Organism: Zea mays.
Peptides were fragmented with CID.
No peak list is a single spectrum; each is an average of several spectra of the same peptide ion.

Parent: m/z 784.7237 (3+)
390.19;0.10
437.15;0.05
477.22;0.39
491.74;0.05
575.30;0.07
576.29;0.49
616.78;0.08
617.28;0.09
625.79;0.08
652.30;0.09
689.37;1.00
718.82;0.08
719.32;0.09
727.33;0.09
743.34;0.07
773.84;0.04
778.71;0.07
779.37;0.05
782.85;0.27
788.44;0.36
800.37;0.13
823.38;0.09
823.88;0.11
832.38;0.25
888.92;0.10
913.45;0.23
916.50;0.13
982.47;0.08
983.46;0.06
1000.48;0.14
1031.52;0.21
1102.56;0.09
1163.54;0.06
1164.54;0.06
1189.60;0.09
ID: KLEEENGLSYSADQVLVSN(+0.98)GAK
Chance of being right: 99%
Runners-up: n/a
Molecular formula: C100H162N26O39 | Matched intensity: 96% | Cleavages seen: 13 of 21
Peak annotations:
390.19;0.10 y4
437.15;0.05 int YSAD
477.22;0.39 y5
491.74;0.05 b9-H2O^2
575.30;0.07 unknown
576.29;0.49 y6
616.78;0.08 b11-H2O^2
617.28;0.09 b11-H2O^2 13C
625.79;0.08 b11^2
652.30;0.09 b12-H2O^2
689.37;1.00 y7
718.82;0.08 b13^2
719.32;0.09 b13^2 13C
727.33;0.09 unknown
743.34;0.07 b6
773.84;0.04 b14-H2O^2
778.71;0.07 parent-H2O^3
779.37;0.05 unknown
782.85;0.27 b14^2
788.44;0.36 y8
800.37;0.13 b7
823.38;0.09 b15-H2O^2
823.88;0.11 b15-H2O^2 13C
832.38;0.25 b15^2
888.92;0.10 b16^2
913.45;0.23 b8
916.50;0.13 y9
982.47;0.08 b9-H2O
983.46;0.06 b9-H2O 13C
1000.48;0.14 b9
1031.52;0.21 y10
1102.56;0.09 y11
1163.54;0.06 b10
1164.54;0.06 b10 13C
1189.60;0.09 y12